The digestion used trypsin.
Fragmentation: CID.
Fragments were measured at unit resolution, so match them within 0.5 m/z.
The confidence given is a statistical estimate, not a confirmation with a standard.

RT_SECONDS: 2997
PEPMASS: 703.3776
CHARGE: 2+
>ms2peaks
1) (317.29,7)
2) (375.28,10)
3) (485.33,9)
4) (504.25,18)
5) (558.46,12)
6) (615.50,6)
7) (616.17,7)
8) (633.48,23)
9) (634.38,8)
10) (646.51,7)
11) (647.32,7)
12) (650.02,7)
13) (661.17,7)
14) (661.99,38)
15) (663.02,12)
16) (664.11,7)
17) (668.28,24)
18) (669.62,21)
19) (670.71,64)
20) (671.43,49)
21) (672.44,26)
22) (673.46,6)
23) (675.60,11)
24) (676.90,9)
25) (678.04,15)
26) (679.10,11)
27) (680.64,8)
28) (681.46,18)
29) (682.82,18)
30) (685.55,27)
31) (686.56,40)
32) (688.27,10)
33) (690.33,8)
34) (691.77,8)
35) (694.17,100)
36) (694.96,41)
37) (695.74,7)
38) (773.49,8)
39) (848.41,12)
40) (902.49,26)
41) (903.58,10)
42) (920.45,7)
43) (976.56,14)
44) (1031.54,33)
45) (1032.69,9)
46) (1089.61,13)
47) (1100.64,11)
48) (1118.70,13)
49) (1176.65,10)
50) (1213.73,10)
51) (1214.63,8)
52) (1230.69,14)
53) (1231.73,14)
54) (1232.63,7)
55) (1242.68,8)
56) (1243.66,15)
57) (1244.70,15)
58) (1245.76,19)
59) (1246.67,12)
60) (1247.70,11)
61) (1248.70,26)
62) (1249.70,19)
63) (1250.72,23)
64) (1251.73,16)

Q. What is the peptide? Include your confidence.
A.
* (+229.16)-SLQNTEESLR: confident, 99%

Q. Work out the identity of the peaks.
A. y3 at 375.28; y4 at 504.25; b3 at 558.46; y5 at 633.48; y5 iso1 at 634.38; b4 at 672.44; b4 iso1 at 673.46; p-H2O++ at 694.17; b5 at 773.49; y7 at 848.41; b6 at 902.49; b6 iso1 at 903.58; y8 at 976.56; b7 at 1031.54; b7 iso1 at 1032.69; y9 at 1089.61; b8-H2O at 1100.64; b8 at 1118.70; b9-H2O at 1213.73; b9 at 1231.73; b9 iso1 at 1232.63

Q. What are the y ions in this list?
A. y3, y4, y5, y7, y8 and y9.

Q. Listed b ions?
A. b3, b4, b5, b6, b7, b8 and b9.